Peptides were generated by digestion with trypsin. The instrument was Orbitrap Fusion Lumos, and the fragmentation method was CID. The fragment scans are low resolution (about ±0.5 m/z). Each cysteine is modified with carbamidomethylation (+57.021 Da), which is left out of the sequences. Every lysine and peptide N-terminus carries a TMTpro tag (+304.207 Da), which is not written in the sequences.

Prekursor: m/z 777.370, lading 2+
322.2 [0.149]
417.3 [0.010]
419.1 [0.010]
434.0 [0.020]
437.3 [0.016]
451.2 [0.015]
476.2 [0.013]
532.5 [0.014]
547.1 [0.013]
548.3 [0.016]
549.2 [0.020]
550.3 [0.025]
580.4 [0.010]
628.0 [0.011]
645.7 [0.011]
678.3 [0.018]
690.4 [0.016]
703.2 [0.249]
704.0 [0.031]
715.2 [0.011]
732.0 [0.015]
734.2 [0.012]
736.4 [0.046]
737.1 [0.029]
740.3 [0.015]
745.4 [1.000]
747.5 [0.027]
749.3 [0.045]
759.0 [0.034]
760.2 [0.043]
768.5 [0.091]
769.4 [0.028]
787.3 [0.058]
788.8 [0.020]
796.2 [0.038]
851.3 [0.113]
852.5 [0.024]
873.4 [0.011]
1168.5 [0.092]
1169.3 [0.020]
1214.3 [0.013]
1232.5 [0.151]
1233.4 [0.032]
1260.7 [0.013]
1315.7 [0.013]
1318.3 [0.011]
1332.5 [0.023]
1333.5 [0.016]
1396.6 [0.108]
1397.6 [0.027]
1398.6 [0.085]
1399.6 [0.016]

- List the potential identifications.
  NGLM[Oxidation]DHEDFR - firm, 99%

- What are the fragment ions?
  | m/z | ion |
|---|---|
| 322.2 | y2 |
| 703.2 | y5 |
| 736.4 | b4 |
| 768.5 | prec-H2O++ |
| 851.3 | b5 |
| 852.5 | b5 iso1 |
| 1232.5 | b8 |
| 1233.4 | b8 iso1 |

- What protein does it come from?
  Alpha-actinin-2 (ACTN2, P35609), residues 770 to 779.

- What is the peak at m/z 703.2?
  Assignment for m/z 703.2: y5, i.e. the last 5 residues (HEDFR), charge 1+.